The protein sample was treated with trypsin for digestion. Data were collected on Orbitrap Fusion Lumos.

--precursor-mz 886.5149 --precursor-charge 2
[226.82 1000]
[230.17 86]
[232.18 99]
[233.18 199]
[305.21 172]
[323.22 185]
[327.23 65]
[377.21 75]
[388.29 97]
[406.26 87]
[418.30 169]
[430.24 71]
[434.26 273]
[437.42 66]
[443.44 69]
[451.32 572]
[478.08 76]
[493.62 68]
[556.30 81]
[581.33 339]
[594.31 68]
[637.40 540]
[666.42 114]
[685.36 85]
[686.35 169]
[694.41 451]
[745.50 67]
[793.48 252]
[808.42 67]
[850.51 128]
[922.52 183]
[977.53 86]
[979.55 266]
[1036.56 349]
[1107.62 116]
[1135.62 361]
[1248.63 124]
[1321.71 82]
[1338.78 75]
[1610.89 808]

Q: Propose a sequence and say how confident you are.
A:
#1 (+304.21)-EFLVENVWK(+304.21) (prob. 99%)

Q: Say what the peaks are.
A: tag ion at 305.21, a1 at 406.26, b1 at 434.26, y1 at 451.32, b2 at 581.33, y2 at 637.40, a3 at 666.42, b3 at 694.41, b4 at 793.48, y4 at 850.51, b5 at 922.52, y5 at 979.55, b6 at 1036.56, b7 at 1135.62, b8 at 1321.71, y8 at 1338.78